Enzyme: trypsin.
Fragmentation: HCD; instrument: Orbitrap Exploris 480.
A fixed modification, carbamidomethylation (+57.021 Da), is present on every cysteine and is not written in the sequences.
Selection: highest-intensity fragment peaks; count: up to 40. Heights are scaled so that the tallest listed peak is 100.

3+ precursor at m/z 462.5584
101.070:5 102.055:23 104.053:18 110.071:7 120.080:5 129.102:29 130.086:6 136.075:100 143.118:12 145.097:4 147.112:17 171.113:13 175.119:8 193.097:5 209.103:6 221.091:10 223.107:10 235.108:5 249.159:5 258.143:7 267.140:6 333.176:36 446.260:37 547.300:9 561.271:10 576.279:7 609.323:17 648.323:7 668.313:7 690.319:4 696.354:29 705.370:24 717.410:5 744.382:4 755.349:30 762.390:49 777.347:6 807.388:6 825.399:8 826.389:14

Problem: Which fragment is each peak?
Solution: 147.11 -> y1 | 333.18 -> y3 | 446.26 -> y4 | 609.32 -> y5 | 696.35 -> y6 | 825.40 -> y7 | 561.27 -> b5 | 777.35 -> b7 | 129.10 -> y1-18 | 130.09 -> y1-17 | 258.14 -> y2-18 | 807.39 -> y7-18 | 143.12 -> internal LG-28 | 171.11 -> internal LG | 102.06 -> immonium E | 104.05 -> immonium M | 136.08 -> immonium Y

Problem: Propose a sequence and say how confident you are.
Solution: MKETAESYLGEK
Probability: 99%

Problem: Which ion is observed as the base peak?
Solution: m/z 136.075 corresponds to immonium Y, i.e. the immonium ion of tyrosine.

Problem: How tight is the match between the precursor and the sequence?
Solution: Taking 462.5588 as the calculated m/z, the error equals -0.8 ppm.

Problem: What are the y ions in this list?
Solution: y1, y3, y4, y5, y6 and y7.